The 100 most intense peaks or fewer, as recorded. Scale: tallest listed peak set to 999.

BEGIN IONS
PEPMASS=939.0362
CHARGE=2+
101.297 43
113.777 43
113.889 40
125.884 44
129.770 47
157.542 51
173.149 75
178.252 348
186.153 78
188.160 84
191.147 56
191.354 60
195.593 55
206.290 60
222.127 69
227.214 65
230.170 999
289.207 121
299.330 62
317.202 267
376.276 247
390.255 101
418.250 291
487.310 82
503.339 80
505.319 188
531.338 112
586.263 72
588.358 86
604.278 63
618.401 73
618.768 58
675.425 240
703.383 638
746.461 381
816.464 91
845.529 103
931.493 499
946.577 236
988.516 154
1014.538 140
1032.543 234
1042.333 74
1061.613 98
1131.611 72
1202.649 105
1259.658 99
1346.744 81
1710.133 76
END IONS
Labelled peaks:
| m/z | ion |
|---|---|
| 376.276 | y1 +K(tmt) |
| 505.319 | y2 +E |
| 618.401 | y3 +L |
| 675.425 | y4 +G |
| 746.461 | y5 +A |
| 845.529 | y6 +V |
| 946.577 | y7 +T |
| 1061.613 | y8 +D |
| 1346.744 | y11 +GDL |
| 317.202 | b1 +(tmt)-S |
| 418.250 | b2 +T |
| 531.338 | b3 +L |
| 588.358 | b4 +G |
| 703.383 | b5 +D |
| 816.464 | b6 +L |
| 931.493 | b7 +D |
| 1032.543 | b8 +T |
| 1131.611 | b9 +V |
| 1202.649 | b10 +A |
| 1259.658 | b11 +G |
| 487.310 | y2-H2O |
| 1014.538 | b8-H2O |
| 289.207 | a1 |
| 390.255 | a2 |
| 503.339 | a3 |
| 230.170 | intact tag |
First choice: (tmt)-STLGDLDTVAGLEK(tmt)
P(correct): 99%
Modifications: a TMT 6/10/11-plex tag on the N-terminus and a TMT 6/10/11-plex tag on K14
Precursor mass error: +1.0 ppm
Bond coverage: 13 of 13
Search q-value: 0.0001
Organism: Homo sapiens
Measured neutral mass: 1876.058 Da
Order not fixed by the main ion series: none

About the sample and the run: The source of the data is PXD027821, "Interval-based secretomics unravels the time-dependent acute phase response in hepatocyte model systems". The biological material was derived from Homo sapiens. Experimental condition: material: secretome (cell culture supernatant). Peptides were generated by digestion with trypsin. Analysis was carried out on Q Exactive.